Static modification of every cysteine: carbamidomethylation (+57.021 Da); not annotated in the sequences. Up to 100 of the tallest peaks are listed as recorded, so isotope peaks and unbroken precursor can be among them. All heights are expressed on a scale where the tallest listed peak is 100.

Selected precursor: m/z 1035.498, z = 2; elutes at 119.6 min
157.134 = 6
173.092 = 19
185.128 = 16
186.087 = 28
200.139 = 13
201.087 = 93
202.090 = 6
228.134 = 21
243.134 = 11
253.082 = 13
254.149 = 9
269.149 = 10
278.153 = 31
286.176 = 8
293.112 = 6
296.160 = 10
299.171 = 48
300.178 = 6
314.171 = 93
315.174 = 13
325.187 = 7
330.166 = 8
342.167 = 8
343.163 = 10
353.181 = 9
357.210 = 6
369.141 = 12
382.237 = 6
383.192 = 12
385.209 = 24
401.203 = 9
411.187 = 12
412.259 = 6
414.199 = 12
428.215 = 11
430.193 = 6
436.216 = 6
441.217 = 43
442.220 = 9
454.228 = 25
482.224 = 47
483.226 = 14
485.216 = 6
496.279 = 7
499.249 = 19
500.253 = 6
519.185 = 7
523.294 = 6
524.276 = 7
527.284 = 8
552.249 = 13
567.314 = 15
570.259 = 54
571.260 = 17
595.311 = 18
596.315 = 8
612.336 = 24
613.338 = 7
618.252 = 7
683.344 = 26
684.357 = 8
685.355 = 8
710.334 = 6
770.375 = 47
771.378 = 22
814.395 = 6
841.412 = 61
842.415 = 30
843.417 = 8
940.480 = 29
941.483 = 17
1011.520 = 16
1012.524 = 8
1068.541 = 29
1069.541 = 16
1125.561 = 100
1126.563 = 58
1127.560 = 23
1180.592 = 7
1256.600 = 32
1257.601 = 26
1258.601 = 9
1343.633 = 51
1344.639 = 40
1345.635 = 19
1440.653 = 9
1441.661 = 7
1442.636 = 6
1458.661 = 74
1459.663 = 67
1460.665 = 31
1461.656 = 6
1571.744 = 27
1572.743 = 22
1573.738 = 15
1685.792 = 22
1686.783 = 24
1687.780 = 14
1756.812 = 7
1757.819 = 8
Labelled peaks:
  278.153 y2
  441.217 y3
  570.259 y4
  683.344 y5
  770.375 y6
  841.412 y7
  940.480 y8
  1011.520 y9
  1068.541 y10
  1125.561 y11
  1256.600 y12
  1343.633 y13
  1458.661 y14
  1571.744 y15
  1685.792 y16
  1756.812 y17
  201.087 b2
  314.171 b3
  385.209 b4
  499.249 b5
  612.336 b6
  814.395 b8
  552.249 y4-H2O
  1440.653 y14-H2O
  296.160 b3-H2O
  482.224 b5-NH3
  595.311 b6-NH3
  710.334 b7-NH3
  173.092 a2
  286.176 a3
  357.210 a4
  157.134 int LA-CO
  185.128 int LA
  186.087 int AN
  200.139 int NL-CO
  228.134 int NL
  243.134 int EL
  293.112 int EY
  299.171 int LAN
  330.166 int SIE
  343.163 int NLD
  401.203 int ASIE
  414.199 int ANLD
  428.215 int ELAN
  430.193 int NLDS
  202.090 b2 13C
  315.174 b3 13C
  442.220 y3 13C
  483.226 b5-NH3 13C
  500.253 b5 13C
  571.260 y4 13C
  596.315 b6-NH3 13C
  613.338 b6 13C
  771.378 y6 13C
  842.415 y7 13C
  843.417 y7 13C2
  941.483 y8 13C
  1012.524 y9 13C
  1069.541 y10 13C
  1126.563 y11 13C
  1127.560 y11 13C2
  1257.601 y12 13C
  1258.601 y12 13C2
  1344.639 y13 13C
  1345.635 y13 13C2
  1441.661 y14-H2O 13C
  1459.663 y14 13C
  1460.665 y14 13C2
  1461.656 y14 13C3
  1572.743 y15 13C
  1573.738 y15 13C2
  1686.783 y16 13C
  1687.780 y16 13C2
  1757.819 y17 13C
Proposed peptide: AELANLDSMGGAVASIEYMK
Confidence in the match: 99%
Modifications: none; Elemental formula: C88H144N22O31S2; Monoisotopic mass: 2068.9809 Da; Intensity explained: 89%; Bonds covered: 17 of 19; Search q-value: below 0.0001; Protein: Methylmalonyl-CoA mutase (SPO0368, Q5LXF8); Residues: 365-384; Precursor neutral mass: 2068.981 Da

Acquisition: Species listed for the study: Alteromonas macleodii and Ruegeria pomeroyi DSS-3. Conditions of this sample: strain: DSS-3; material: cells; medium: acetate. Digestion of the proteins employed trypsin. Tandem mass spectra were obtained on Orbitrap Fusion.